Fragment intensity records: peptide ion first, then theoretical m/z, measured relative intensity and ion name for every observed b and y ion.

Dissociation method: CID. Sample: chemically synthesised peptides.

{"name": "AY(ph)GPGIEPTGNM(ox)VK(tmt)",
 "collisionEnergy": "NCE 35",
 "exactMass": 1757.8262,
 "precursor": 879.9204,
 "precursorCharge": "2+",
 "msms": {"372.096": [2, "b3+"],"376.276": [14, "y1+"],"475.344": [4, "y2+"],"496.276": [3, "y7++"],"526.170": [4, "b5+"],"560.797": [2, "y8++"],"617.339": [2, "y9++"],"622.380": [6, "y3+"],"639.254": [29, "b6+"],"645.850": [3, "y10++"],"694.376": [49, "y11++"],"722.887": [48, "y12++"],"736.422": [4, "y4+"],"768.296": [45, "b7+"],"793.444": [12, "y5+"],"844.402": [8, "y13++"],"865.349": [3, "b8+"],"894.492": [1, "y6+"],"966.397": [4, "b9+"],"991.544": [100, "y7+"],"1023.418": [1, "b10+"],"1120.587": [52, "y8+"],"1137.461": [3, "b11+"],"1233.671": [4, "y9+"],"1284.497": [3, "b12+"],"1290.693": [1, "y10+"],"1383.565": [9, "b13+"]}}

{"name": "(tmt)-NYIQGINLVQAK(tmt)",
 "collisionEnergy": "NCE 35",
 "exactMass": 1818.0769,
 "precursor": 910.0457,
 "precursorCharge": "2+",
 "msms": {"344.213": [7, "b1+"],"376.276": [29, "y1+"],"447.313": [7, "y2+"],"507.276": [14, "b2+"],"507.829": [3, "y7++"],"536.340": [1, "y8++"],"575.371": [16, "y3+"],"600.369": [4, "y9++"],"620.361": [20, "b3+"],"656.911": [7, "y10++"],"674.440": [23, "y4+"],"738.443": [2, "y11++"],"748.419": [19, "b4+"],"787.524": [9, "y5+"],"805.441": [100, "b5+"],"918.525": [8, "b6+"],"1014.651": [6, "y7+"],"1032.568": [10, "b7+"],"1071.672": [19, "y8+"],"1145.652": [12, "b8+"],"1199.731": [12, "y9+"],"1244.720": [10, "b9+"],"1312.815": [9, "y10+"],"1372.779": [9, "b10+"],"1443.816": [13, "b11+"],"1475.878": [5, "y11+"]}}

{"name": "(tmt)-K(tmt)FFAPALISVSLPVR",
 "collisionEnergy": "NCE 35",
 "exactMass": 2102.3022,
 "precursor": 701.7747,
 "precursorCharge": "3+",
 "msms": {"294.218": [4, "b1++"],"367.752": [13, "b2++"],"371.240": [5, "y3+"],"441.286": [35, "b3++"],"476.805": [57, "b4++"],"484.324": [7, "y4+"],"525.331": [12, "b5++"],"527.835": [4, "y10++"],"560.850": [83, "b6++"],"571.356": [25, "y5+"],"576.361": [1, "y11++"],"587.428": [4, "b1+"],"611.880": [10, "y12++"],"617.392": [100, "b7++"],"670.425": [22, "y6+"],"673.934": [48, "b8++"],"685.414": [2, "y13++"],"717.450": [14, "b9++"],"734.497": [3, "b2+"],"757.457": [70, "y7+"],"758.948": [31, "y14++"],"766.984": [4, "b10++"],"810.500": [12, "b11++"],"867.042": [1, "b12++"],"870.541": [32, "y8+"],"881.565": [7, "b3+"],"952.602": [22, "b4+"],"965.103": [2, "b14++"],"983.625": [15, "y9+"],"1054.662": [6, "y10+"],"1120.692": [3, "b6+"],"1151.715": [33, "y11+"],"1222.752": [7, "y12+"],"1233.776": [4, "b7+"],"1369.820": [2, "y13+"],"1516.889": [2, "y14+"]}}

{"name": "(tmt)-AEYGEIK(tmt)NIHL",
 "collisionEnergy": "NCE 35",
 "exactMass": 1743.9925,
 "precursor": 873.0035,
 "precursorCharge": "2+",
 "msms": {"269.161": [5, "y2+"],"301.207": [5, "b1+"],"382.245": [1, "y3+"],"430.250": [18, "b2+"],"496.288": [3, "y4+"],"593.313": [9, "b3+"],"625.363": [12, "b7++"],"650.335": [6, "b4+"],"658.382": [1, "y9++"],"682.385": [94, "b8++"],"722.904": [3, "y10++"],"738.927": [76, "b9++"],"779.377": [28, "b5+"],"807.456": [100, "b10++"],"853.546": [15, "y5+"],"892.461": [8, "b6+"],"966.630": [16, "y6+"],"1095.672": [4, "y7+"],"1152.694": [16, "y8+"],"1249.719": [9, "b7+"],"1315.757": [17, "y9+"],"1363.762": [9, "b8+"],"1444.800": [6, "y10+"],"1476.846": [17, "b9+"]}}